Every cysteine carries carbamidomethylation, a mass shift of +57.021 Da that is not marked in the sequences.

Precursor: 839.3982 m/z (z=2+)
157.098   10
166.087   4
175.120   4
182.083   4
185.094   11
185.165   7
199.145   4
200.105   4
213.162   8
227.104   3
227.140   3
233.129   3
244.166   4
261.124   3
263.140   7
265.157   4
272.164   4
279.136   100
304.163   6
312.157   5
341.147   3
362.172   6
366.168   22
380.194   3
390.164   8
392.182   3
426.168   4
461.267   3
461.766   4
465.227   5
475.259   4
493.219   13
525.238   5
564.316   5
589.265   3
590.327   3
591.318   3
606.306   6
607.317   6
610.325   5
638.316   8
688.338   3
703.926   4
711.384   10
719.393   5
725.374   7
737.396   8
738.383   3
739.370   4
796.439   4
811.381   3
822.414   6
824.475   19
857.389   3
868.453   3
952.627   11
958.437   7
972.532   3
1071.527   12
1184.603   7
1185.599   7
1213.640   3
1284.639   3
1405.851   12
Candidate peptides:
  VLYDFVMDDTISPY: 85%
Mods: none; Elemental formula: C78H112N14O25S; Calculated monoisotopic mass: 1676.7644 Da; Mass error: +10.4 ppm; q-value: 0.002; Organism: Homo sapiens; Specificity: one end was not made by the enzyme
Ions assigned: y(1) (182.083), y(2) (279.136), y(3) (366.168), b(2) (213.162), b(5) (638.316), b(6) (737.396), y(2)-H2O (261.124), a(2) (185.165), a(5) (610.325), int. DFV (362.172), int. LYD (392.182), int. YDF (426.168), int. DFVM (493.219), int. YDFV (525.238)

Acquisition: Organism of origin: Homo sapiens. Experimental condition: strain: MDA-MB-231; material: cells; genotype: stable expression of Flag-UFL1; treatment: MG132; anti-Flag pull-down of Flag-UFL1; time: 6 h MG132; extract: anti-Flag immunoprecipitate, in-gel tryptic digest. The peptides come from proteins digested with trypsin. Tandem mass spectra were obtained on Q Exactive by means of HCD fragmentation.